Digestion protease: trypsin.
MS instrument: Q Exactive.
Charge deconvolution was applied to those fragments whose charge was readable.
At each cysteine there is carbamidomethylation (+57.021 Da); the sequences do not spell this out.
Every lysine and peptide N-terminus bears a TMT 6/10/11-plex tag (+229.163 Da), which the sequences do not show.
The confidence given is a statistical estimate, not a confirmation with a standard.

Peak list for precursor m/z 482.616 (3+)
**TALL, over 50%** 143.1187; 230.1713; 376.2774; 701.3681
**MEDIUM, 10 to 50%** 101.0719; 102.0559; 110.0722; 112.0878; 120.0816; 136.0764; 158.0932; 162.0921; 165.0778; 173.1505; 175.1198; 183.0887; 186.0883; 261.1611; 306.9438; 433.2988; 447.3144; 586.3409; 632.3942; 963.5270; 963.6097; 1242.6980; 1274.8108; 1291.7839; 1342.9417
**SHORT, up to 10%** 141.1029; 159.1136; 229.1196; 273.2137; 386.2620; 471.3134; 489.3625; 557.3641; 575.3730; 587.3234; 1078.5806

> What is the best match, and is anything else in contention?
AGLN(+0.98)DLGQAK (0.99)

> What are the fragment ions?
101.07,imm(Q)
230.17,tag ion
273.21,a1
376.28,y1
447.31,y2
471.31,b3
557.36,y3-H2O
575.37,y3
586.34,b4
632.39,y4
701.37,b5

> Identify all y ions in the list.
y1, y2, y3 and y4.

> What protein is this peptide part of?
Chaperonin GroEL (groEL, Q0KDR7), residues 312 to 321.

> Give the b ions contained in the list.
b3, b4 and b5.

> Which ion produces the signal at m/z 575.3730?
The ion at m/z 575.3730 is y3, corresponding to the last 3 residues (QAK), charge 1+.